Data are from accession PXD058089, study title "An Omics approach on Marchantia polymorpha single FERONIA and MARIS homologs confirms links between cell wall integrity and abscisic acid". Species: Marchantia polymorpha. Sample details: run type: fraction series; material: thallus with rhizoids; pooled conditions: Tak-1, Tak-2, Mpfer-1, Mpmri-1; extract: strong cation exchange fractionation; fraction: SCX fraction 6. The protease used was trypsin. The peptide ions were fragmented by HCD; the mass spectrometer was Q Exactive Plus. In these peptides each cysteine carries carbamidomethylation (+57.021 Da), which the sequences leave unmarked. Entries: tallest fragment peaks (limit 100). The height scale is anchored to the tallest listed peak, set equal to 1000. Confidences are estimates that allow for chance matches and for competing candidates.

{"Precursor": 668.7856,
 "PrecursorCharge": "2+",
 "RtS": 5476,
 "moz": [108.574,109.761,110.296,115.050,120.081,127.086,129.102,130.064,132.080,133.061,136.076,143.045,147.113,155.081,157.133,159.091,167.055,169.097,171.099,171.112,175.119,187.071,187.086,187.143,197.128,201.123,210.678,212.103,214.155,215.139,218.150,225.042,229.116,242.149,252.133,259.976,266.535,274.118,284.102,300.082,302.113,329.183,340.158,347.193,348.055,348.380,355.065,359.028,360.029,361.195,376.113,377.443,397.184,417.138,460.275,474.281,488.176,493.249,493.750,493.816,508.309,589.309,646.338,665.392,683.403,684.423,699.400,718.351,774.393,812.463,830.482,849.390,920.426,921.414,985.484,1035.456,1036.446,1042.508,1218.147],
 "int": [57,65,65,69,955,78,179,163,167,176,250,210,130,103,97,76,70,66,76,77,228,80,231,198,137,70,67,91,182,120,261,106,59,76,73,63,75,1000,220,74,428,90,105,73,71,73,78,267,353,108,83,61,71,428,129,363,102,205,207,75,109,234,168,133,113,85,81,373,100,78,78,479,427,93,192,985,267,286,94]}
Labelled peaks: 175.119 is y1, 361.195 is y2, 474.281 is y3, 589.309 is y4, 718.351 is y5, 849.390 is y6, 920.426 is y7, 1035.456 is y8, 302.113 is b2, 417.138 is b3, 488.176 is b4, 284.102 is b2-H2O, 274.118 is a2, 159.091 is imm W
Match: DWDAMEDLWR (secure)
Calculated mass: 1335.5554 Da | Mass error: +0.9 ppm | Neutral mass: 1335.557 Da | Residues whose order the peaks leave open: D1-W2